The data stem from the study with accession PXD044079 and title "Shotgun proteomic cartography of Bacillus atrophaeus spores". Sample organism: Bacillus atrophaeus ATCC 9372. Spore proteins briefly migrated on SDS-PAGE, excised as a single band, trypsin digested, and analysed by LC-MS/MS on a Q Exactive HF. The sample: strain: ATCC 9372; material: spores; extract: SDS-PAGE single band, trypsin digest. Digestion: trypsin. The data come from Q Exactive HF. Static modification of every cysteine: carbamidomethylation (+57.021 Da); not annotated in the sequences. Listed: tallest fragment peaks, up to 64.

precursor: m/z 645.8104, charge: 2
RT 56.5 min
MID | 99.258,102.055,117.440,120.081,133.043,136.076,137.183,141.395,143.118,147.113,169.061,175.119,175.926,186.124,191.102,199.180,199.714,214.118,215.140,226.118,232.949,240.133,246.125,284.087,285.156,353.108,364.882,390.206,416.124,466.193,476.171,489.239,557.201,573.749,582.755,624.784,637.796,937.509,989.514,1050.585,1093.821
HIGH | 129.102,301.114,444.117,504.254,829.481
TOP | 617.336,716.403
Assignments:
| m/z | ion |
|---|---|
| 175.12 | y1 |
| 390.21 | y3 |
| 504.25 | y4 |
| 617.34 | y5 |
| 716.40 | y6 |
| 829.48 | y7 |
| 989.51 | y8 |
| 169.06 | b2-H2O |
| 284.09 | b3-H2O |
| 444.12 | b4-H2O |
| 557.20 | b5-H2O |
| 102.06 | a1 |
| 133.04 | immonium C(cam) |
Candidates, best first:
#1 EGDCLVLNNTR	0.99
Modifications: only the fixed ones
Precursor error: +2.2 ppm
Cleavages seen: 7 of 10
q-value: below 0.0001
Protein's organism: Bacillus atrophaeus